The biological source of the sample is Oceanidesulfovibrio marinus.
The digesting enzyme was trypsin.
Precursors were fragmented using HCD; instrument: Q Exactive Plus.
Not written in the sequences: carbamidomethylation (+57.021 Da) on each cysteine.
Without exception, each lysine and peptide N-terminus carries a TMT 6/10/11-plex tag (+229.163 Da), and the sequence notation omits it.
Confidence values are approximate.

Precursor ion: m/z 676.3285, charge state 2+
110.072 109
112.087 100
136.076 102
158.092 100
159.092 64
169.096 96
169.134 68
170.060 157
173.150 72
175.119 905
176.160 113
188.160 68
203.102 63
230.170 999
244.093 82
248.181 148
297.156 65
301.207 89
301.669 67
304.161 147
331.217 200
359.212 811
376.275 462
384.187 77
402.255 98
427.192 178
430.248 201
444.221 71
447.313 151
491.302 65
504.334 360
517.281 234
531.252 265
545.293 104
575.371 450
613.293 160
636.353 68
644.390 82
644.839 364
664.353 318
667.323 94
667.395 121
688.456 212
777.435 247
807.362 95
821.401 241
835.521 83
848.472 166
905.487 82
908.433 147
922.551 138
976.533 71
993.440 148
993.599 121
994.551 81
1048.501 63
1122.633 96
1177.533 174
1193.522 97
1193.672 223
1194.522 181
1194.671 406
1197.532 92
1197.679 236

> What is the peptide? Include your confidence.
EWFESPGDR
Certainty: 98%

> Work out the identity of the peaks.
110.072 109 ?
112.087 100 Imm-R-NH3
136.076 102 ?
158.092 100 y1-NH3+
159.092 64 Imm-W
169.096 96 ?
169.134 68 ?
170.060 157 ?
173.150 72 ?
175.119 905 y1+
176.160 113 ?
188.160 68 ?
203.102 63 ?
230.170 999 tag ion
244.093 82 ?
248.181 148 ?
297.156 65 ?
301.207 89 ?
301.669 67 ?
304.161 147 ?
331.217 200 a1+
359.212 811 b1+
376.275 462 ?
384.187 77 ?
402.255 98 ?
427.192 178 y4-NH3+
430.248 201 ?
444.221 71 y4+
447.313 151 ?
491.302 65 ?
504.334 360 ?
517.281 234 ?
531.252 265 y5+
545.293 104 b2+
575.371 450 ?
613.293 160 ?
636.353 68 ?
644.390 82 ?
644.839 364 ?
664.353 318 ?
667.323 94 p-H2O++
667.395 121 ?
688.456 212 ?
777.435 247 ?
807.362 95 y7+
821.401 241 b4+
835.521 83 ?
848.472 166 ?
905.487 82 ?
908.433 147 b5+
922.551 138 ?
976.533 71 ?
993.440 148 y8+
993.599 121 ?
994.551 81 ?
1048.501 63 ?
1122.633 96 ?
1177.533 174 b8+
1193.522 97 ?
1193.672 223 ?
1194.522 181 ?
1194.671 406 ?
1197.532 92 ?
1197.679 236 ?

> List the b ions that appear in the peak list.
b1, b2, b4, b5 and b8.

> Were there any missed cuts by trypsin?
There are none.